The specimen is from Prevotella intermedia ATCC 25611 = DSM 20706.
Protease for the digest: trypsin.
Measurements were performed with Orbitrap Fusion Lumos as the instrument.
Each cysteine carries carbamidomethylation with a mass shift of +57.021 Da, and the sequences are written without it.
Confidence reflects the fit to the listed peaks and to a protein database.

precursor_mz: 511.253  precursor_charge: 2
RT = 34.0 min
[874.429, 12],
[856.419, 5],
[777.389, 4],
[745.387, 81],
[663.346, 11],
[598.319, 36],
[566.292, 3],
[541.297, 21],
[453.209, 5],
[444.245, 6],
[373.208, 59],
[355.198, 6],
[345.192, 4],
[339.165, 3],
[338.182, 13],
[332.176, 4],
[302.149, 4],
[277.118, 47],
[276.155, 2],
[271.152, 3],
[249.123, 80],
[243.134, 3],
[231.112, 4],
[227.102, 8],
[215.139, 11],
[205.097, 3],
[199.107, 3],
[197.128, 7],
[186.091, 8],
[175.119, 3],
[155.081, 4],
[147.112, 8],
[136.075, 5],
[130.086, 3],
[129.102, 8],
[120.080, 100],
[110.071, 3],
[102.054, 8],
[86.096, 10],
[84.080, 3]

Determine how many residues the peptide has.
Residue count: 9.

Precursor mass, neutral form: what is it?
1020.491 Da, obtained as 2 × (m/z − 1.00728).

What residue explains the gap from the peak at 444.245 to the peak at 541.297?
gap=97.052; residue=proline (P); residue mass=97.053

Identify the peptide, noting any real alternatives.
FEFGPAPEK
Estimated confidence: very high, 99%
Competing matches: nothing close

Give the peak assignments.
84.080	imm. K-NH3
102.054	imm. E
120.080	imm. F
129.102	y1-H2O
130.086	y1-NH3
147.112	y1
155.081	int(GP)
199.107	int(PE-CO)
205.097	int(FG)
227.102	int(PE)
249.123	a2
271.152	y5++
276.155	y2
277.118	b2
302.149	int(FGP)
355.198	y3-H2O
373.208	y3
444.245	y4
541.297	y5
598.319	y6
745.387	y7
856.419	y8-H2O
874.429	y8
Likely interfering peptide: ELNPIDYR (2+), giving y1 175.119, b2 243.134, y2 338.182, y3 453.209, y4 566.292, y5 663.346, y6 777.389